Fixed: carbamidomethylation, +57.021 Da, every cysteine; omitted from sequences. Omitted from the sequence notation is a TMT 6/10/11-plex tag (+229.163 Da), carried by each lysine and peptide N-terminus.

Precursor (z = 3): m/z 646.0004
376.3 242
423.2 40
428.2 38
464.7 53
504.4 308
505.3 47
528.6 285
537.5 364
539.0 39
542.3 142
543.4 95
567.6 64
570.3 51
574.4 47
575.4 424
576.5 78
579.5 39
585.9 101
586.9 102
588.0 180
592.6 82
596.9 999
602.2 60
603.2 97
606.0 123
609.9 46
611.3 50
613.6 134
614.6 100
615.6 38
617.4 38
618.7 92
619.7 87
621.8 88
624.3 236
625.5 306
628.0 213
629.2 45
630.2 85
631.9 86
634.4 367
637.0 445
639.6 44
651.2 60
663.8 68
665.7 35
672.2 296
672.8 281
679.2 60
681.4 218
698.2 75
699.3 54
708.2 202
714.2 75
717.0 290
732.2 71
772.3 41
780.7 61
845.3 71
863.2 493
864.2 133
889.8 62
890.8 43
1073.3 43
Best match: TDQASMPDNTAAQK
Estimated confidence: 0.60
Annotation:
376.3 242 y1
423.2 40 none
428.2 38 b2-H2O
464.7 53 none
504.4 308 y2
505.3 47 y2 isotope
528.6 285 none
537.5 364 y8++
539.0 39 none
542.3 142 none
543.4 95 none
567.6 64 none
570.3 51 none
574.4 47 b3
575.4 424 y3
576.5 78 y3 isotope
579.5 39 none
585.9 101 none
586.9 102 none
588.0 180 none
592.6 82 none
596.9 999 none
602.2 60 none
603.2 97 y9++
606.0 123 none
609.9 46 none
611.3 50 none
613.6 134 none
614.6 100 none
615.6 38 none
617.4 38 none
618.7 92 none
619.7 87 none
621.8 88 none
624.3 236 none
625.5 306 none
628.0 213 none
629.2 45 none
630.2 85 none
631.9 86 none
634.4 367 none
637.0 445 b10-H2O++
639.6 44 none
651.2 60 none
663.8 68 none
665.7 35 none
672.2 296 none
672.8 281 none
679.2 60 none
681.4 218 b11++
698.2 75 none
699.3 54 none
708.2 202 none
714.2 75 none
717.0 290 b12++
732.2 71 none
772.3 41 none
780.7 61 none
845.3 71 none
863.2 493 none
864.2 133 none
889.8 62 none
890.8 43 none
1073.3 43 none

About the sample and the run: The analysed material came from Homo sapiens. Protein digestion was performed with trypsin. Measured on Orbitrap Fusion (CID). Expect fragment mass errors of up to 0.5 m/z.